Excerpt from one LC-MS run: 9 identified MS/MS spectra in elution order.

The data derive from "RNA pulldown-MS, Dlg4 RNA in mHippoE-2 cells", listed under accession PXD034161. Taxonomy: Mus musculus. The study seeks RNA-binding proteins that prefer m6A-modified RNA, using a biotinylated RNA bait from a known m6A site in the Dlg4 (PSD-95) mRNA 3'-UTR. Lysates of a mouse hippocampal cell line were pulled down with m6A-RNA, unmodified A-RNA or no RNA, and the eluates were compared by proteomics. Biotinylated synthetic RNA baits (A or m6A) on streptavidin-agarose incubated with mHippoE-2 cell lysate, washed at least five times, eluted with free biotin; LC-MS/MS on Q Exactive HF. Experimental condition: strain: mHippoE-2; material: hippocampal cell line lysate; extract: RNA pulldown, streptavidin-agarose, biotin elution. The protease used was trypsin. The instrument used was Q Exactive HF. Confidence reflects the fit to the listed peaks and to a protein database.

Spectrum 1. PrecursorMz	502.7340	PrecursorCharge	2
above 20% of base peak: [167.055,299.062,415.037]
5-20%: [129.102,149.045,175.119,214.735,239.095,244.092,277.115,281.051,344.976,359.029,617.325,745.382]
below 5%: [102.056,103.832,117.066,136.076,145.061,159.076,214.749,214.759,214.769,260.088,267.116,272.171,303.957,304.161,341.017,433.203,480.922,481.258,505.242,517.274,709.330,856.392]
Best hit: SGDQLAEER (probable)
Ions assigned:
- 175.12: y1
- 617.33: y5
- 745.38: y6
- 304.16: y2
- 433.20: y3
- 145.06: b2
- 260.09: b3
- 102.06: imm E
- 117.07: a2

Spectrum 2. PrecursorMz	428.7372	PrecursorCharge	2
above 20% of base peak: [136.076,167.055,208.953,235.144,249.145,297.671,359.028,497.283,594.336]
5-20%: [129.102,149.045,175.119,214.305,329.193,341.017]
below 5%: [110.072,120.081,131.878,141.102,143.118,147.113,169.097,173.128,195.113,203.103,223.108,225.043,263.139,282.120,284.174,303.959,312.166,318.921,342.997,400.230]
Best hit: YVPPAPGR (confident)
Ions assigned:
- 297.67: y6^2+
- 497.28: y5
- 594.34: y6
- 249.15: y5^2+
- 235.14: a2
- 136.08: imm Y
- 329.19: y3
- 175.12: y1
- 400.23: y4
- 169.10: int PA
- 195.11: int PP
- 141.10: int PA-CO
- 263.14: b2
- 312.17: y3-NH3

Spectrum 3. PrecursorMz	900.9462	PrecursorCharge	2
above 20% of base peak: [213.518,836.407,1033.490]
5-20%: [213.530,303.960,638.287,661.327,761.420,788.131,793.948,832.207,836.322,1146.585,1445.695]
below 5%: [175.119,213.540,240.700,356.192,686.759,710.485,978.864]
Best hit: NLQNGQLPSSTPASSGSR (probable)
Ions assigned:
- 1033.49: y11
- 661.33: y7
- 1146.59: y12
- 1445.70: y15
- 638.29: b6-NH3
- 356.19: b3
- 175.12: y1

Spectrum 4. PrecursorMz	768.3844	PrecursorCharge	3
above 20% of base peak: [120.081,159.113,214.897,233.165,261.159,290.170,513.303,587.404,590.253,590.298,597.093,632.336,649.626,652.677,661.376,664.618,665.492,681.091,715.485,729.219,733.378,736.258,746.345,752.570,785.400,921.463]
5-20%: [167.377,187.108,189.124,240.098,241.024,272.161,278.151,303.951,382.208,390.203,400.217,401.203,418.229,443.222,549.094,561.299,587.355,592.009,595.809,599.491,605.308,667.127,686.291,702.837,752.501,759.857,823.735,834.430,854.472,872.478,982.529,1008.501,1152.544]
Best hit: LPVSVDSSPPTAGSSSTTASNVNK (probable)
Ions assigned:
- 261.16: y2
- 785.40: b8
- 733.38: y7
- 632.34: y6
- 921.46: y9
- 1008.50: y10
- 561.30: y5
- 1152.54: y12
- 702.84: y15-NH3^2+
- 834.43: y8

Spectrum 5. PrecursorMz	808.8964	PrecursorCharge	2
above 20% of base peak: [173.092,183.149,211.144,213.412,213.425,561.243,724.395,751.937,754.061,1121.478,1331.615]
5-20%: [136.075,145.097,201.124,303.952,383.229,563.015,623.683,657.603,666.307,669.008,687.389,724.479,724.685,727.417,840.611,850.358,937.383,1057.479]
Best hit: TAIPLPSSPEADM(ox)SGK (probable)
Ions assigned:
- 561.24: y11^2+
- 1121.48: y11
- 173.09: b2
- 183.15: int IP-CO
- 1331.62: y13
- 211.14: int IP
- 850.36: y8
- 1057.48: y11-CH4SO
- 383.23: b4
- 666.31: y13^2+
- 145.10: a2

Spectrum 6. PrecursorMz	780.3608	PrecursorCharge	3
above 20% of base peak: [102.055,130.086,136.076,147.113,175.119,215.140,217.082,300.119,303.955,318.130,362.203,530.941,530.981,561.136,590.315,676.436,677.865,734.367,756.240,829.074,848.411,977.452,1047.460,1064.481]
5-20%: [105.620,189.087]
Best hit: TDTLC(cam)LNNTEISENGSDLSQK (probable)
Ions assigned:
- 1064.48: y10
- 362.20: y3
- 848.41: y8
- 217.08: b2
- 734.37: y7
- 318.13: b3
- 102.06: imm E
- 1047.46: y10-NH3
- 300.12: b3-H2O
- 590.32: y5
- 977.45: y9
- 215.14: int TL
- 147.11: y1
- 130.09: y1-NH3
- 189.09: a2

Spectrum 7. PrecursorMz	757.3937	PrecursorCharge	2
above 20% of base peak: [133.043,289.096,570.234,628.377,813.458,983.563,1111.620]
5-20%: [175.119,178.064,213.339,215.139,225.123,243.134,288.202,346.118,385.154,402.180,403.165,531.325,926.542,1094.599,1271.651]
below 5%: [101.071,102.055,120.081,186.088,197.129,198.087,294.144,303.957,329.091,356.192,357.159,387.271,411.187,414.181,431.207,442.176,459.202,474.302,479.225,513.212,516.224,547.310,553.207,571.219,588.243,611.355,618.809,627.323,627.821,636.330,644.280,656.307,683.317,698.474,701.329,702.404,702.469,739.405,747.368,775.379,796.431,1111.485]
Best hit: DTWQGLYKDFLK (probable)
Ions assigned:
- 813.46: y6
- 983.56: y8
- 570.23: b5-H2O
- 1111.62: y9
- 385.15: b3-H2O
- 926.54: y7
- 403.17: b3
- 1094.60: y9-NH3
- 588.24: b5
- 796.43: y6-NH3
- 513.21: b4-H2O
- 186.09: int QG
- 101.07: imm Q
- 701.33: b6
- 683.32: b6-H2O
- 120.08: imm F
- 547.31: y9-H2O^2+
- 571.22: b5-NH3

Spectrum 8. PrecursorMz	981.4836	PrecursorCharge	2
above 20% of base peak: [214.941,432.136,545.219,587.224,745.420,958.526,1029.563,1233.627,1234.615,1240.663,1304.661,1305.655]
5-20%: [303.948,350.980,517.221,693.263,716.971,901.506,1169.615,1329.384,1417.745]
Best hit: SNDDLLAGM(ox)AGGVNVTNGIK (probable)
Ions assigned:
- 1233.63: y13
- 1305.66: y14 isotope
- 1029.56: y11
- 432.14: b4
- 1240.66: y14-CH4SO
- 1304.66: y14
- 745.42: y7
- 545.22: b5
- 958.53: y10
- 517.22: a5
- 1417.75: y15
- 901.51: y9

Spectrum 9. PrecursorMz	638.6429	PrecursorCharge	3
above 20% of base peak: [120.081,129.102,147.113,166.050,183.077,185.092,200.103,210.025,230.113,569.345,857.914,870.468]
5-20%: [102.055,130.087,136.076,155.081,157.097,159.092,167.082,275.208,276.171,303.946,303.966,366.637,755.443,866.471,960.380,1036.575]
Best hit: AQPSSSEDELDSVFFKK (probable)
Ions assigned:
- 183.08: b2-NH3
- 200.10: b2
- 129.10: y1-H2O
- 857.91: y15^2+
- 569.35: y4
- 120.08: imm F
- 870.47: y7
- 147.11: y1
- 185.09: int PS
- 755.44: y6
- 157.10: int PS-CO
- 275.21: y2
- 102.06: imm E
- 167.08: int PS-H2O
- 276.17: int FK
- 130.09: y1-NH3